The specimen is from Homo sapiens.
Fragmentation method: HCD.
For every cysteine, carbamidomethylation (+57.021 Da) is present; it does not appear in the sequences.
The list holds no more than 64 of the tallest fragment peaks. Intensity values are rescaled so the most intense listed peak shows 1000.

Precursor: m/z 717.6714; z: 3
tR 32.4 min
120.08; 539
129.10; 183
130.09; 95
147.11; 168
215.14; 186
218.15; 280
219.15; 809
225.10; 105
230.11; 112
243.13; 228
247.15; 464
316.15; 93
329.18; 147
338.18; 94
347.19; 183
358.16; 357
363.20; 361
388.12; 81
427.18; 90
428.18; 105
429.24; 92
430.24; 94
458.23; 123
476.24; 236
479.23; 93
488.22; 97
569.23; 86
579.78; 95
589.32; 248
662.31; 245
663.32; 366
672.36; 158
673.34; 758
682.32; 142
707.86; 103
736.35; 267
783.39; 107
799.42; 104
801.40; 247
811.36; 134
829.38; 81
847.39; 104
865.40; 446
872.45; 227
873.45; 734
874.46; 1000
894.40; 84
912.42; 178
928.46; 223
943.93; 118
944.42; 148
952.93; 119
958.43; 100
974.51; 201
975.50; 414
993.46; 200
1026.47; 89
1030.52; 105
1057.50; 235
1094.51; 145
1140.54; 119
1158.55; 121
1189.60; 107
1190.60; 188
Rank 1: VFISHSQEETQEM(ox)LEEAK
ID confidence: firm, 99%
Modified residues: oxidation on M13; Chemical formula: C91H143N23O35S; Monoisotopic mass: 2149.9838 Da; Mass error: +4.0 ppm; Intensity explained: 54%; Cleavages seen: 12 of 17; Neutral mass: 2149.992 Da; Stretches of unproven order: I3-E8
Ion assignments: 120.08 imm(F) | 129.10 y1-H2O | 130.09 y1-NH3 | 147.11 y1 | 215.14 internal LE-CO | 218.15 y2 | 219.15 a2 | 225.10 internal SH | 230.11 internal TQ | 243.13 internal LE | 247.15 b2 | 329.18 y3-H2O | 338.18 internal ISH | 347.19 y3 | 458.23 y4-H2O | 476.24 y4 | 488.22 y8-H2O²⁺ | 579.78 b10²⁺ | 589.32 y5 | 672.36 y6-CH4SO | 736.35 y6 | 801.40 y7-CH4SO | 829.38 b14-H2O²⁺ | 847.39 y7-H2O | 865.40 y7 | 894.40 b15-NH3²⁺ | 928.46 b8 | 943.93 y16-H2O²⁺ | 944.42 y16-NH3²⁺ | 952.93 y16²⁺ | 958.43 b16-H2O²⁺ | 993.46 y8 | 1026.47 y17²⁺ | 1030.52 y9-CH4SO | 1057.50 b9 | 1094.51 y9 | 1140.54 b10-H2O | 1158.55 b10